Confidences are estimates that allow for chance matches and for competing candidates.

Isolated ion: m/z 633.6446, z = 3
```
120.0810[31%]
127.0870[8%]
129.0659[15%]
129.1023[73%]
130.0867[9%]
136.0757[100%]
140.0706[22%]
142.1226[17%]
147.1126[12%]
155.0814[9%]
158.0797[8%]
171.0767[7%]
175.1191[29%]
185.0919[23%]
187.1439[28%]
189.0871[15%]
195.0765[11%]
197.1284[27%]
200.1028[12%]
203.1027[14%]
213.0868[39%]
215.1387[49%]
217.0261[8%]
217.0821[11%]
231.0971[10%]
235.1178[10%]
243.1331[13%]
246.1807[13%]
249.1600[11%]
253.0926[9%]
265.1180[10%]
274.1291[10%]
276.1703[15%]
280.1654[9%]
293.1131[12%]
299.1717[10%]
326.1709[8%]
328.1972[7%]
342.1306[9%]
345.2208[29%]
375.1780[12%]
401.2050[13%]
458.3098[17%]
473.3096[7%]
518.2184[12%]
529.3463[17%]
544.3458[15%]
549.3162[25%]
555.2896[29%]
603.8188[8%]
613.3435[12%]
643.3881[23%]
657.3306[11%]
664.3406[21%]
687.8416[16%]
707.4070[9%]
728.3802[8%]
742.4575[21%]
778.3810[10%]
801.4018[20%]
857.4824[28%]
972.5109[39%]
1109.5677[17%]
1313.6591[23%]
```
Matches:
#1 ETLYEGPHDDVNAIGIR | confident
Calculated monoisotopic mass: 1897.9170 Da
Precursor error: -2.6 ppm
Backbone bonds with an ion: 12 of 16
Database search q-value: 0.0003
Protein match: Elongation factor 2 (AA0117_g10212, A0A177DKK1)
Residues: 354-370
Cleavage: one end was not made by the enzyme
Explained peaks: 175.1191 y1; 345.2208 y3; 458.3098 y4; 529.3463 y5; 643.3881 y6; 742.4575 y7; 857.4824 y8; 972.5109 y9; 1109.5677 y10; 555.2896 y10++; 603.8188 y11++; 778.3810 y14++; 231.0971 b2; 328.1972 y3-NH3; 687.8416 y13-H2O++; 213.0868 b2-H2O; 326.1709 b3-H2O; 203.1027 a2; 299.1717 internal NAI; 136.0757 immonium Y

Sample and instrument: Sample details: organism: Alternaria alternata; material: resting conidia. Enzyme: trypsin. Instrument: Q Exactive.